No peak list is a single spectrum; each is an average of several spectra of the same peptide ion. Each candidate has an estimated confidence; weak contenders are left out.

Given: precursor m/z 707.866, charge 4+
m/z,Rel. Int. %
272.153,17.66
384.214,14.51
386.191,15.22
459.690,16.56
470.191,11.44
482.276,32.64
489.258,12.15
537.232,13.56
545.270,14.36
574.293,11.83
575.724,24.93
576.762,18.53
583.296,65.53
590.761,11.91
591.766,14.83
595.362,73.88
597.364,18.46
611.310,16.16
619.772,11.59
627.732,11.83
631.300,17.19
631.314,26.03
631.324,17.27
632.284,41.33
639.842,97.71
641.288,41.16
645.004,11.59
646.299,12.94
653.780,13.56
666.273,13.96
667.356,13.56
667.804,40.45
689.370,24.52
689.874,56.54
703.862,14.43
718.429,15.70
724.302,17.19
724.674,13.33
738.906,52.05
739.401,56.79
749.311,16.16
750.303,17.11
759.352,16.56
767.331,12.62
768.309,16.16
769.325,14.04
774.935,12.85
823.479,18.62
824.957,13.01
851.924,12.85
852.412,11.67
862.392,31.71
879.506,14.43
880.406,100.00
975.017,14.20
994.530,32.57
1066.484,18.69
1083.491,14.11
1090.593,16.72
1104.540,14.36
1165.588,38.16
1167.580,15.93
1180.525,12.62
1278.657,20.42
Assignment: DINHGETIWNTAVVIGNN[+0.9840]GNIIGIHR, probability 0.95
Mods: deamidation on N18
Annotation: 272.153 int. TAV, 384.214 int. VIGN, 482.276 y4+, 489.258 y9-NH3++, 537.232 b5+, 583.296 y11++, 590.761 b10++, 595.362 y5+, 631.324 y12-NH3++, 632.284 b11-H2O++, 639.842 y12++, 641.288 b11++, 666.273 b6+, 667.804 b12-H2O++, 689.370 y13++, 738.906 y14++, 739.401 y14++ isotope, 749.311 b7-H2O+, 750.303 b7-NH3+, 767.331 b7+, 824.957 y16++, 851.924 b16-H2O++, 852.412 b16-NH3++, 862.392 b8-H2O+, 879.506 y8+, 880.406 b8+, 975.017 y18++, 994.530 y9+, 1066.484 b9+, 1165.588 y11+, 1180.525 b10+, 1278.657 y12+

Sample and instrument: The sample under study is from Zea mays. Acquired with CID fragmentation.